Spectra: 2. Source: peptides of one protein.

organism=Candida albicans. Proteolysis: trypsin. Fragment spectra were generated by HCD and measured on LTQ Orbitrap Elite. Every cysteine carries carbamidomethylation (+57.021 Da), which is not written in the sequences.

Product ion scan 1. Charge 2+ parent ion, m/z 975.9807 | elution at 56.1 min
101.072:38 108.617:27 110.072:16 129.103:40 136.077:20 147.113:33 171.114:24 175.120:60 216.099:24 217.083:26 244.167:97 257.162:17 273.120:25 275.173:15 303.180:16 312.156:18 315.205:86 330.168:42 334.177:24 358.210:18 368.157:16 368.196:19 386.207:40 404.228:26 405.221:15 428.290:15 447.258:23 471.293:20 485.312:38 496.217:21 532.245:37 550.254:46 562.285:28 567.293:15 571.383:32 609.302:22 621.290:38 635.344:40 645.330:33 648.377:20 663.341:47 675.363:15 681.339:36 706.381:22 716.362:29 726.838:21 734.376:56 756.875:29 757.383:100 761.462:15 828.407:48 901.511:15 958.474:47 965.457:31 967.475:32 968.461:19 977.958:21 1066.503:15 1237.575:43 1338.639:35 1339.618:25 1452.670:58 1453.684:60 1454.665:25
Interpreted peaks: 175.12: y1 +R | 303.18: y2 +Q | 404.23: y3 +T | 567.29: y4 +Y | 681.34: y5 +N | 828.41: y6 +F | 965.46: y7 +H | 1066.50: y8 +T | 1237.58: y10 +GN | 1338.64: y11 +T | 1452.67: y12 +N | 726.84: y12++ | 171.11: b2 +LG | 386.21: b4 +SQ | 562.29: b11++ | 368.20: b4-H2O | 358.21: a4 | 967.48: parent-NH3++ | 273.12: internal GSQ | 101.07: imm. Q | 110.07: imm. H | 136.08: imm. Y | 1453.68: y12 M+1
Candidate: LGSQINTGNTHFNYTQR, probability 0.99

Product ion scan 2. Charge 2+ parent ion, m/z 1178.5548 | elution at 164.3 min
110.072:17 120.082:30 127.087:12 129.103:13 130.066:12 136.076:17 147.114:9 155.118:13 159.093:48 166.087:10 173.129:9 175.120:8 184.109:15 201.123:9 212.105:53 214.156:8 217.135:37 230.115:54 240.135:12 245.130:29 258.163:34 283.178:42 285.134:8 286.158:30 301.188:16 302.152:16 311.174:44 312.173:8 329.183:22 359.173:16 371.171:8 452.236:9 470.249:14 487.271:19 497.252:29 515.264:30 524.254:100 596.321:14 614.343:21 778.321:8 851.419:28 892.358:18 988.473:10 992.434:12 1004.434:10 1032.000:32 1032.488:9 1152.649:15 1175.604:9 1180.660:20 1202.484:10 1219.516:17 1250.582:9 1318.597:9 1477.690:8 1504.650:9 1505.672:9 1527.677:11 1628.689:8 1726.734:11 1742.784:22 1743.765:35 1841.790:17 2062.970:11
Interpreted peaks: 166.09: y1 +F | 524.25: y5 | 851.42: y8 +PMV | 988.47: y9 +H | 1250.58: y11 +DF | 1527.68: y13 +YN | 1742.78: y15 +NT | 230.12: b3 +AGT | 329.18: b4 +V | 515.26: b5 +W | 614.34: b6 +V | 1505.67: b13 | 212.11: b3-H2O | 311.17: b4-H2O | 497.25: b5-H2O | 596.32: b6-H2O | 301.19: a4 | 487.27: a5 | 1477.69: a13 | 173.13: internal TV-CO | 201.12: internal TV | 217.14: internal PF-CO | 245.13: internal PF | 258.16: internal VW-CO | 285.13: internal FH | 286.16: internal VW | 302.15: internal PFG | 359.17: internal PFGG | 110.07: imm. H | 120.08: imm. F | 136.08: imm. Y | 159.09: imm. W
Candidate: AGTVWVNTYNDFHPMVPFGGF, probability 0.99

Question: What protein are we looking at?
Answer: Aldehyde dehydrogenase (NAD(P)(+)) (ALD5, A0A1D8PGT5).

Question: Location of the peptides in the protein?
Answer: LGSQINTGNTHFNYTQR (141-157), AGTVWVNTYNDFHPMVPFGGF (448-468).

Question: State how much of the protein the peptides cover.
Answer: Sequence coverage: 38/499 residues, 8%.